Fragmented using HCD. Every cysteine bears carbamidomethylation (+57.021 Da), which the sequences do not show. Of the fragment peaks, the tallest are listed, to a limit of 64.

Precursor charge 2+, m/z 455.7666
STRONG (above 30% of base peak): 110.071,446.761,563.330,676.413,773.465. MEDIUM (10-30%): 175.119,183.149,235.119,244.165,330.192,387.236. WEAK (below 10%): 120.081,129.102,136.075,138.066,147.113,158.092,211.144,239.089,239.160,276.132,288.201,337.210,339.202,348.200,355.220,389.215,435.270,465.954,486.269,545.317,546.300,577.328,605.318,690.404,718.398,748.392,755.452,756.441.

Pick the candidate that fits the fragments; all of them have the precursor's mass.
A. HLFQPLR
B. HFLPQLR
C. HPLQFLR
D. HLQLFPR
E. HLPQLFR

C fits best. Matched b and y ion counts: 4 for A, 4 for B, 9 for C, 3 for D and 6 for E.

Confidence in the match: very strong, 99%
Fragment ions:
  110.071 immonium H
  120.081 immonium F
  158.092 y1-NH3
  175.119 y1
  183.149 internal-PL-CO
  211.144 internal-PL
  235.119 b2
  276.132 internal-QF
  288.201 y2
  330.192 b3-H2O
  339.202 internal-PLQ
  348.200 b3
  387.236 y6 2+
  389.215 internal-LQF
  435.270 y3
  446.761 precursor-H2O 2+
  486.269 internal-PLQF
  545.317 y4-H2O
  546.300 y4-NH3
  563.330 y4
  605.318 b5-H2O
  676.413 y5
  718.398 b6-H2O
  756.441 y6-NH3
  773.465 y6